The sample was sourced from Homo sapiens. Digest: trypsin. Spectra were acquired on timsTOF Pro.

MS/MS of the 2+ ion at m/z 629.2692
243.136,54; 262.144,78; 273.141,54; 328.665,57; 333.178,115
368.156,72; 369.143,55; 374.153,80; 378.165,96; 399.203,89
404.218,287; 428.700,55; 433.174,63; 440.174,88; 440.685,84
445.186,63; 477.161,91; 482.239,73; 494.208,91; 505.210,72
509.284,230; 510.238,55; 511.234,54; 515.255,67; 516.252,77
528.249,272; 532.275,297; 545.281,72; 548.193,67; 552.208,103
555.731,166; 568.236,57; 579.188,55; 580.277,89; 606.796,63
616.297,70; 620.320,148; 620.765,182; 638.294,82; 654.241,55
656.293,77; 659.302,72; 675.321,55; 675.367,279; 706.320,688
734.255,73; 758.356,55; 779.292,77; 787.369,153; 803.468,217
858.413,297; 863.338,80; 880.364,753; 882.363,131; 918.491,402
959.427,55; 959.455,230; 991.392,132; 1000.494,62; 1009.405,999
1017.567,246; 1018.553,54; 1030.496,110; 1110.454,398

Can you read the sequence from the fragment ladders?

The precursor ion at m/z 629.2692 carries charge 2+, so its neutral mass is 1256.524 Da.

The y series goes from the C-terminus, and its starting value is water plus a proton (19.018):
y2 262.144: +243.126 = a gap that could be D + K, or R + S
y3 333.178: +71.034 = A
y4 404.218: +71.040 = A
y5 532.275: +128.057 = Q
y6 706.320: +174.045 = C(+71.04)
y7 880.364: +174.044 = C(+71.04)
y8 1009.405: +129.041 = E
y9 1110.454: +101.049 = T
Taking the last y ion from MH+ leaves 147.08 = F

b-ion series, N-terminus onward, starting at 1.007 (a proton):
b 378.165: +377.158 = an open gap
b 552.208: +174.043 = C(+71.04)

Result: FTEC[Propionamide]C[Propionamide]QAA<243.126>, incomplete where a mass is shown.

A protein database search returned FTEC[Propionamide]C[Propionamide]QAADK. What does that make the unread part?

Gap 243.126 -> DK (243.122)
The peptide's calculated mass is 1256.517 Da.

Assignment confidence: 99%
Peak identities: y(2) = 262.14 | y(3) = 333.18 | b(3) = 378.17 | y(4) = 404.22 | y(7)(2+) = 440.69 | int C[Propionamide]QAA = 445.19 | int C[Propionamide]C[Propionamide]Q = 477.16 | y(8)(2+) = 505.21 | y(5)-NH3 = 515.26 | y(5) = 532.28 | int C[Propionamide]C[Propionamide]QA = 548.19 | b(4) = 552.21 | y(9)(2+) = 555.73 | int TEC[Propionamide]C[Propionamide] = 579.19 | parent-NH3(2+) = 620.77 | y(6) = 706.32 | y(7)-NH3 = 863.34 | y(7) = 880.36 | y(8)-H2O = 991.39 | y(8) = 1009.41 | y(9) = 1110.45